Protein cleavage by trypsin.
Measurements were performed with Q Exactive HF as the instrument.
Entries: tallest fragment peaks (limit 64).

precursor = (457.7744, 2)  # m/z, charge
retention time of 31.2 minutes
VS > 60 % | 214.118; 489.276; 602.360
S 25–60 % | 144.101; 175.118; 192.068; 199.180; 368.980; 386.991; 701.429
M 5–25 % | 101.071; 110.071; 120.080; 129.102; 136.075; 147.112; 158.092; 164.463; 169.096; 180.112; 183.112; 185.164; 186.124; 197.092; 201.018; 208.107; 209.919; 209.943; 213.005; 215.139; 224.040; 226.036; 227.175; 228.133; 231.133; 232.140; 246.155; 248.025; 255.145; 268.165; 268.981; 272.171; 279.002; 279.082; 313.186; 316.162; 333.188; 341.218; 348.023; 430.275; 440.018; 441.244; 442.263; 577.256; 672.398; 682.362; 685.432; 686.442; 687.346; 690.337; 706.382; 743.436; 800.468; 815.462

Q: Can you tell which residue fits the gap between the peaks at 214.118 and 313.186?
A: The distance between the peaks is 99.068, which fits the residue mass of valine (V), 99.068.

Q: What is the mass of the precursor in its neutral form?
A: First m/z − 1.00728, then × 2: 913.534 Da.

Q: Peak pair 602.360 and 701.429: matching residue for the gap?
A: The residue mass of valine (V) is 99.068, which matches the gap of 99.069.

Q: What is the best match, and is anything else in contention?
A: VNVLGVASR (prob. 99%)

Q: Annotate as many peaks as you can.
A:
ion	m/z
y1 +R	175.118
y3 +AS	333.188
y5 +GV	489.276
y6 +L	602.360
y7 +V	701.429
y8 +N	815.462
b2 +VN	214.118
b3 +V	313.186
y1-17	158.092
y3-17	316.162
b2-17	197.092
a2	186.124
internal-GVA	228.133
internal-LGVA	341.218

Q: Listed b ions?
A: b2 and b3.

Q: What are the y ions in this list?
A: y1, y3, y5, y6, y7 and y8.

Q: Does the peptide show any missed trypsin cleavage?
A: No.